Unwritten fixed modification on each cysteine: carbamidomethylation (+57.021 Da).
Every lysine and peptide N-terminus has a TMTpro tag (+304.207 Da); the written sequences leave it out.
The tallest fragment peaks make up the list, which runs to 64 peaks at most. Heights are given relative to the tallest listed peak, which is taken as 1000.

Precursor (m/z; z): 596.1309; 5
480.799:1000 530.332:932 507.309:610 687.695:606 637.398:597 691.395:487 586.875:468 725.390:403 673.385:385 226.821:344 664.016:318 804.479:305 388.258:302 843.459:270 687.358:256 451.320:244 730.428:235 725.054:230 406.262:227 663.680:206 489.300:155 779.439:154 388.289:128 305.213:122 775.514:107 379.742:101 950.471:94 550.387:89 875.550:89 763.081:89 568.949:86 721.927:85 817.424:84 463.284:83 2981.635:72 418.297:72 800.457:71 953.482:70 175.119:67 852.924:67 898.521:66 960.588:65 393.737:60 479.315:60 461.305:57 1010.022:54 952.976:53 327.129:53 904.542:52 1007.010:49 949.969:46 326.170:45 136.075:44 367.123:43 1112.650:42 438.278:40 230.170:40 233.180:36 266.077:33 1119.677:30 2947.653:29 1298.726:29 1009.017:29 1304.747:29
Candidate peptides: {"TTPSIIAYTQDGETLVGQPAKR with a sodium ion in place of a proton (+21.982 Da); the site is not settled": "good, 90%"}
Peak annotations: [(136.075, "Imm-Y"), (175.119, "y1"), (226.821, "y3(3+)"), (266.077, "internal QD(na)"), (305.213, "tag ion"), (367.123, "internal TQD(na)"), (379.742, "y4-NH3(2+)"), (388.258, "y4(2+)"), (406.262, "b1"), (479.315, "a2"), (480.799, "y6(2+)"), (489.300, "b2-H2O"), (507.309, "b2"), (530.332, "y7(2+)"), (586.875, "y8(2+)"), (637.398, "y9(2+)"), (663.680, "y15(3+)"), (664.016, "y15(3+) iso1"), (673.385, "b4-H2O"), (687.358, "y16(3+)"), (687.695, "y16(3+) iso1"), (691.395, "b4"), (725.054, "y17(3+)"), (725.390, "y17(3+) iso1"), (730.428, "y11(2+)"), (775.514, "y4"), (804.479, "b5"), (960.588, "y6")]

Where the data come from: Digestion of the proteins employed trypsin. Measurements were performed with Orbitrap Fusion Lumos as the instrument.